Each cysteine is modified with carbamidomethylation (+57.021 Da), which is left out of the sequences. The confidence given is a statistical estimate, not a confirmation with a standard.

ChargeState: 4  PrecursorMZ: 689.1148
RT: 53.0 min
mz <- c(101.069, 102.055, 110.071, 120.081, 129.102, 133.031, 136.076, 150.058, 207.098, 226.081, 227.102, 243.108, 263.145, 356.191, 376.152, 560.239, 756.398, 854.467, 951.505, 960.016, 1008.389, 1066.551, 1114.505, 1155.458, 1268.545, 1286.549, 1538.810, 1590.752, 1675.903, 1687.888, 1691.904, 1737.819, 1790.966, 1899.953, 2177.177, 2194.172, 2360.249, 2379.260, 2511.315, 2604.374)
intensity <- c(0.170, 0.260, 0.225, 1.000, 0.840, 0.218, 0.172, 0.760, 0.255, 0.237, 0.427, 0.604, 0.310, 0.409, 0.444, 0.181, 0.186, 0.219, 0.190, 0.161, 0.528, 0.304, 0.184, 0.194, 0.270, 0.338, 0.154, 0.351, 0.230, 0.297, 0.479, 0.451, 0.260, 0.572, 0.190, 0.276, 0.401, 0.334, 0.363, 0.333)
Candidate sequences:
#1 NQLLQKEPDLRLENVQKFPSPEM [very strong, 99%]
PTMs: none; Chemical formula: C121H197N33O38S; Calculated monoisotopic mass: 2752.4218 Da; Matched intensity: 61%
Annotated peaks:
immonium F	120.081
y1	150.058
b2	243.108
y16	1899.953
b14	1691.904
y3	376.152
int. EP	227.102
b3	356.191
b20-18	2360.249
y21	2511.315
b22	2604.374
b9	1066.551
y14	1687.888
b18	2194.172
immonium E	102.055
b15	1790.966
b2-17	226.081
b7	854.467
b18-17	2177.177
y5	560.239
immonium Q	101.069
b16(2+)	960.016

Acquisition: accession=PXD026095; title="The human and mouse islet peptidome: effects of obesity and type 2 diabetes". Organisms in this study: Homo sapiens and Mus musculus. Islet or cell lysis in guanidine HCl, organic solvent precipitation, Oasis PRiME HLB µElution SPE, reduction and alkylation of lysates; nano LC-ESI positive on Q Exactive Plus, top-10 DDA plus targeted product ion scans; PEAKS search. Enzyme field: none; sample not digested.